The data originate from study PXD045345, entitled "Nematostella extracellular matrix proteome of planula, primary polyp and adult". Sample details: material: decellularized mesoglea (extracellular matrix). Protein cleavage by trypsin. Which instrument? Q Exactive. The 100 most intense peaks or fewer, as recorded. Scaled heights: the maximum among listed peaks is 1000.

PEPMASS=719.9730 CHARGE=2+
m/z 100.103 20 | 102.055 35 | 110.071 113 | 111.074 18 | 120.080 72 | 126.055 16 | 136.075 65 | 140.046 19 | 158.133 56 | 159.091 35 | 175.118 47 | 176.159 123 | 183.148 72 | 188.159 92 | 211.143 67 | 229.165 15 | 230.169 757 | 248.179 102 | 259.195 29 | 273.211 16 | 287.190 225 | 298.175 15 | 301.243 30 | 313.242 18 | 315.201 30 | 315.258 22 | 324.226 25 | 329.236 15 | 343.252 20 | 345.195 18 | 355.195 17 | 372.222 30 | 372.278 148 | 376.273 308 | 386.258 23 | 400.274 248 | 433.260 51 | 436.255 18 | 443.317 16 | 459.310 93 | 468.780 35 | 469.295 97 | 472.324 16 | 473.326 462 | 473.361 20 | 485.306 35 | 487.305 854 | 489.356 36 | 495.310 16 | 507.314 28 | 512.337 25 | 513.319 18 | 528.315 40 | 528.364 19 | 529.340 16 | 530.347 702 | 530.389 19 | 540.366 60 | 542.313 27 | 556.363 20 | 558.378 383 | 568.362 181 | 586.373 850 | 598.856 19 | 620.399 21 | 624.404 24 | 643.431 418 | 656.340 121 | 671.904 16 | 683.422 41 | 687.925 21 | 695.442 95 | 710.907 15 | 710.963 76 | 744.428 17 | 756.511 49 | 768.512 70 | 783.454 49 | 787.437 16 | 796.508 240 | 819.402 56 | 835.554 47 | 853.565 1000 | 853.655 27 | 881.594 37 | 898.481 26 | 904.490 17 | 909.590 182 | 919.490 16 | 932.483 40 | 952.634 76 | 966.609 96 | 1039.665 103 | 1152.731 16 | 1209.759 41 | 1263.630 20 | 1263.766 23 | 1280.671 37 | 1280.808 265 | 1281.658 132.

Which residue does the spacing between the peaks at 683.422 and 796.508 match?
They sit 113.086 apart, and that matches leucine or isoleucine (L/I) (residue mass 113.084).

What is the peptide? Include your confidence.
(tmt)-GLSVPILGPK(tmt) 99%

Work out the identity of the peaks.
* 853.565 = y6
* 487.305 = b3
* 586.373 = b4
* 230.169 = whole tag
* 530.347 = y3
* 473.326 = y2
* 643.431 = y4
* 558.378 = a4
* 376.273 = y1
* 400.274 = b2
* 796.508 = b6
* 287.190 = b1
* 909.590 = b7
* 568.362 = b4-H2O
* 372.278 = a2
* 1039.665 = y8
* 469.295 = b3-H2O
* 966.609 = b8
* 459.310 = a3
* 952.634 = y7
* 710.963 = parent-H2O++
* 183.148 = int(PI-CO)
* 768.512 = a6
* 211.143 = int(PI)
* 756.511 = y5
* 683.422 = b5
* 881.594 = a7
* 259.195 = a1
* 512.337 = y3-H2O
* 324.226 = int(PIL)
* 513.319 = y3-NH3

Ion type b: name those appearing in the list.
b1, b2, b3, b4, b5, b6, b7 and b8.